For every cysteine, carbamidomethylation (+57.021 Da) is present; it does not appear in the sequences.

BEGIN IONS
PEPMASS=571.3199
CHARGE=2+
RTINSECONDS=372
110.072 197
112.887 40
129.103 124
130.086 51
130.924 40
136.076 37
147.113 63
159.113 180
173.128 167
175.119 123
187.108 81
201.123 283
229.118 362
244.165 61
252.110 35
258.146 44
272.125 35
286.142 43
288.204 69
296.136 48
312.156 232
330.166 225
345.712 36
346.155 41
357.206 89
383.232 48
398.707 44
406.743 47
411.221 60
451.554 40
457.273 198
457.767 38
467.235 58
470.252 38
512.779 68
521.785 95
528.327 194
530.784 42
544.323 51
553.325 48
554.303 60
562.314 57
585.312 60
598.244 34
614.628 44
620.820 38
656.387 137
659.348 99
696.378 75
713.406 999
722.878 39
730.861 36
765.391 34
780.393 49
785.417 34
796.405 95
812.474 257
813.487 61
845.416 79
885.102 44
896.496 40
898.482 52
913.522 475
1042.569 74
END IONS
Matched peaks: y1 at 147.11, y2 at 244.17, y5 at 528.33, y6 at 656.39, y7 at 713.41, y7²⁺ at 357.21, y8 at 812.47, y8²⁺ at 406.74, y9 at 913.52, y9²⁺ at 457.27, y10 at 1042.57, y10²⁺ at 521.79, b2 at 229.12, b3 at 330.17, b9 at 898.48, y1-H2O at 129.10, y1-NH3 at 130.09, y7-NH3 at 696.38, y9-NH3 at 896.50, y10-H2O²⁺ at 512.78, b3-H2O at 312.16, b4-H2O at 411.22, a2 at 201.12, precursor-H2O²⁺ at 562.31, int. TVG at 258.15
Candidate: VETVGQAGRPK, confident, 99%
Molecular formula: C48H84N16O16 | Theoretical neutral mass: 1140.6251 Da | Error: +0.1 ppm | Intensity explained: 65% | Bond coverage: 8 of 10 | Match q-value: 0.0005 | Source protein: 26S proteasome regulatory subunit RPN1 (RPN1, P38764) | Protein's organism: Saccharomyces cerevisiae | Measured neutral mass: 1140.625 Da | Peptide ends: one end was not made by the enzyme | Residues whose order the peaks leave open: A7-R9

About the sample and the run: The sample originates from Saccharomyces cerevisiae. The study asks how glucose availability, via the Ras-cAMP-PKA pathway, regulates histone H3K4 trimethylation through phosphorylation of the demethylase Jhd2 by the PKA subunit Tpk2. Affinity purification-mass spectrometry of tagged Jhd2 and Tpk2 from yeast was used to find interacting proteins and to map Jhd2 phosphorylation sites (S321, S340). Experimental condition: material: affinity-purified protein complexes from cell lysate; medium: YPD rich medium; time: grown to OD600 1.0; extract: anti-FLAG or IgG bead affinity purification, on-bead trypsin digest. Digestion was done with trypsin. Acquisition details: instrument Q Exactive HF, fragmentation HCD.